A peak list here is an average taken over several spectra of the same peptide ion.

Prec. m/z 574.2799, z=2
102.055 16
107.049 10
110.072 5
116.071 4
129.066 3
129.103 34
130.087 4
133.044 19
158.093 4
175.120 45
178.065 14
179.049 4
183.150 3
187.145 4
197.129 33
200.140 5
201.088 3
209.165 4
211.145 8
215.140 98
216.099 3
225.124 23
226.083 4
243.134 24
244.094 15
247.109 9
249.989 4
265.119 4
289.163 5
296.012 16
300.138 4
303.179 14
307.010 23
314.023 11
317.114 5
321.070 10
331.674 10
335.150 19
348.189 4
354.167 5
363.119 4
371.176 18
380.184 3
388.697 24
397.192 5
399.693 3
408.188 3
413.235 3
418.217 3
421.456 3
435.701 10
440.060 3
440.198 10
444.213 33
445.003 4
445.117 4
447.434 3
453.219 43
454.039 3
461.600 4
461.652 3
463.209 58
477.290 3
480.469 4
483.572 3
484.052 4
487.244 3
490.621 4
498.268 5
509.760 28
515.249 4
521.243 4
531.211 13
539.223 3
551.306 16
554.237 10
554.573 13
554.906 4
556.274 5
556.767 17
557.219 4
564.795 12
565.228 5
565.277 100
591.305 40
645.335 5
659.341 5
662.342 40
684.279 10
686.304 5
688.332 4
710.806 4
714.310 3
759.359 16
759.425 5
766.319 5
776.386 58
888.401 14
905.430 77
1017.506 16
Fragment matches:
m/z 175.120: y1
m/z 303.179: y2
m/z 463.209: y3
m/z 591.305: y4
m/z 662.342: y5
m/z 331.674: y5²⁺
m/z 776.386: y6
m/z 388.697: y6²⁺
m/z 905.430: y7
m/z 453.219: y7²⁺
m/z 509.760: y8²⁺
m/z 243.134: b2
m/z 158.093: y1-NH3
m/z 759.359: y6-NH3
m/z 380.184: y6-NH3²⁺
m/z 888.401: y7-NH3
m/z 444.213: y7-H2O²⁺
m/z 225.124: b2-H2O
m/z 354.167: b3-H2O
m/z 102.055: a1
m/z 215.140: a2
m/z 565.277: parent-H2O²⁺
m/z 200.140: int. AK
m/z 216.099: int. EN-CO
m/z 226.083: int. EN-H2O
m/z 244.094: int. EN
m/z 133.044: immonium C(cam)
Candidates:
1. EIENAKC[Carbamidomethyl]QR (very strong)
Modifications: carbamidomethylation on C7
Formula: C45H78N16O17S
Calculated mass: 1146.5452 Da
Matched intensity: 61%
Protein match: Keratin, type II cuticular Hb5 (KRT85, P78386)
Residues: 352-360
Taxon: Homo sapiens
Residues the ladder does not order: none

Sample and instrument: organism=Homo sapiens. The fragmentation method was HCD.